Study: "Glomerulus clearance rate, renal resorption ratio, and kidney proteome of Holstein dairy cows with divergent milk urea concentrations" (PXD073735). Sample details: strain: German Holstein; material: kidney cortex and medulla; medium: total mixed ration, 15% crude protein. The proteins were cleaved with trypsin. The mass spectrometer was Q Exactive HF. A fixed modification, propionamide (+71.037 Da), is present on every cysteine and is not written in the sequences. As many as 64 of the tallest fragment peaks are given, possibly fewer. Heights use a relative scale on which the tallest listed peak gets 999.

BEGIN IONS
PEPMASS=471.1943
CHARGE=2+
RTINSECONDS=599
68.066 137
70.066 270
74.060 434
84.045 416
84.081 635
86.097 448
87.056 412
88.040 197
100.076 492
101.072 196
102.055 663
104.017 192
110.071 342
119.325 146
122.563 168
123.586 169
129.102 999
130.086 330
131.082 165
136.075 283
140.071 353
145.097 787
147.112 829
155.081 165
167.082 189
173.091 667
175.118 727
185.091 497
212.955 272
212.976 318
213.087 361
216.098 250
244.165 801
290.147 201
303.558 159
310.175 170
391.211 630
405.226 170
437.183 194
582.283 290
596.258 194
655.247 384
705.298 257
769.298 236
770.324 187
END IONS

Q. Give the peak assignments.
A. 74.060 imm T; 87.056 imm N; 88.040 imm D; 145.097 a2; 155.081 b2-H2O; 173.091 b2; 175.118 y1; 290.147 y2; 437.183 y3; 655.247 y5; 705.298 y6-CH4SO; 769.298 y6

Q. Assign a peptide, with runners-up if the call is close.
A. ATNSMM[Oxidation]DR
Confidence: 85%
Alternative assignments: ATNSM[Oxidation]MDR [15%]

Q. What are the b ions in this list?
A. b2.